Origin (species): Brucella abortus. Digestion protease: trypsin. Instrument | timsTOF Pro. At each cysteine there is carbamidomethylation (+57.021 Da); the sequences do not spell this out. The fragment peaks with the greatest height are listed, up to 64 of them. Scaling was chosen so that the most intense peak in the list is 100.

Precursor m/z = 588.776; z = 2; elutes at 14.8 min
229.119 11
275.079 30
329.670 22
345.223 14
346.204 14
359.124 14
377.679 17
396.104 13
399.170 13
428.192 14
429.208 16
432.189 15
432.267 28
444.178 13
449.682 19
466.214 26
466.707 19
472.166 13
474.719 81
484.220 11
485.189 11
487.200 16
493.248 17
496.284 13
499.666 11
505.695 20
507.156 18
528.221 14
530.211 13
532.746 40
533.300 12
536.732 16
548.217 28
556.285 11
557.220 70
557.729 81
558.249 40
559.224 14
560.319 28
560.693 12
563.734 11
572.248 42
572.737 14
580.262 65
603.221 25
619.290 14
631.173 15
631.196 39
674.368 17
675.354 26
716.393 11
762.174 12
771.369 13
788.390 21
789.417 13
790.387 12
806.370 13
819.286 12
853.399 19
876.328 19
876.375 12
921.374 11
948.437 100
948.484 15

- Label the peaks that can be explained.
  229.119 b2
345.223 y3
466.214 y8-NH3²⁺
474.719 y8²⁺
485.189 b4-H2O
560.319 y5
580.262 parent-NH3²⁺
674.368 y6
771.369 y7-NH3
788.390 y7
948.437 y8

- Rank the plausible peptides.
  {"DLCNNQSGLR": "very high, 99%"}

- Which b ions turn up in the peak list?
  b2.

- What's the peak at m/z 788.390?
  The ion y7 gives the peak at m/z 788.390; it corresponds to the last 7 residues (NNQSGLR), charge 1+.